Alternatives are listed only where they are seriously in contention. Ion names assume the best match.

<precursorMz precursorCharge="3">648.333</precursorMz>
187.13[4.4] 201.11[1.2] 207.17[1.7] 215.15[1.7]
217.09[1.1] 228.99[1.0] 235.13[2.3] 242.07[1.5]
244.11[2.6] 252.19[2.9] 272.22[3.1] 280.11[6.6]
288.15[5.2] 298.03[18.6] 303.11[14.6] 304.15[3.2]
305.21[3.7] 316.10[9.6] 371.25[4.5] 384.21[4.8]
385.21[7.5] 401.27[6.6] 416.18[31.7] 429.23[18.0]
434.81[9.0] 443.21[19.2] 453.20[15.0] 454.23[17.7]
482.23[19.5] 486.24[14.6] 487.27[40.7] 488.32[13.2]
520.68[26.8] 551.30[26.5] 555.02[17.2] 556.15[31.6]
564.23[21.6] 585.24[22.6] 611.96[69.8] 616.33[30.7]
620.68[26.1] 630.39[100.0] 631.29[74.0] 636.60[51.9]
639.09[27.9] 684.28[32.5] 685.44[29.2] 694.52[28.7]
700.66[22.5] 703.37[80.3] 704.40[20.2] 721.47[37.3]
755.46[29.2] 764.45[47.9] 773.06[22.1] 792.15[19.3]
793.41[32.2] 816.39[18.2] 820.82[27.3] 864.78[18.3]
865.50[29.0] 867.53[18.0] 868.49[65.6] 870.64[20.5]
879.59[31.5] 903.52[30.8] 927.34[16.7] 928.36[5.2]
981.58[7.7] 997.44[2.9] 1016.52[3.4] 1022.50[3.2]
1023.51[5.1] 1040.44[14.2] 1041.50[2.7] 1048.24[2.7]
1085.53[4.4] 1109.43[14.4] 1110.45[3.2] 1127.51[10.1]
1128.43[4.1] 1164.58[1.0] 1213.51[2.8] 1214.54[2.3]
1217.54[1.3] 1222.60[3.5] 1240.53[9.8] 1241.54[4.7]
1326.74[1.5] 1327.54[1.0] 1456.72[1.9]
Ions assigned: 303.11: y2 +QR; 416.18: y3 +L; 487.27: y4 +A; 244.11: y4++; 616.33: y5 +E; 703.37: y6 +S; 816.39: y7 +L; 903.52: y8 +S; 1016.52: y9 +L; 630.39: y11++ +DQ; 694.52: y12++ +Q; 879.59: y15++ +QEI; 443.21: b4; 556.15: b5 +I; 684.28: b6 +Q; 927.34: b8 +DQ; 1040.44: b9 +L; 520.68: b9++; 1127.51: b10 +S; 564.23: b10++; 1240.53: b11 +L; 620.68: b11++; 1456.72: b13 +SE; 764.45: b14++ +A; 820.82: b15++ +L; 870.64: y15-H2O++; 1022.50: b9-H2O; 1023.51: b9-NH3; 1222.60: b11-H2O; 611.96: b11-H2O++; 755.46: b14-H2O++; 488.32: y4 M+1; 704.40: y6 M+1; 928.36: b8 M+1; 1041.50: b9 M+1; 1128.43: b10 M+1; 1241.54: b11 M+1
Likeliest peptide: GQQEIQDQLSLSEALQR
Confidence in the match: near certain
Not ruled out: none
PTMs: none
Chemical formula: C80H135N25O31
Share of listed intensity explained: 54%
Bond coverage: 12 of 16
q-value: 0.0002
Measured neutral mass: 1941.977 Da
Order not shown by the fragments: G1-Q2, Q3-E4, D7-Q8, Q16-R17

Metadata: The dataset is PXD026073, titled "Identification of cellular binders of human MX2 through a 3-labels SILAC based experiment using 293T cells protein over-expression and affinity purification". This one is from Homo sapiens. Sample details: strain: 293T; material: cell lysate; extract: streptavidin affinity purification. Digest: trypsin. Acquisition was done on LTQ Orbitrap Velos. MS2 resolution: low (0.5 m/z tolerance).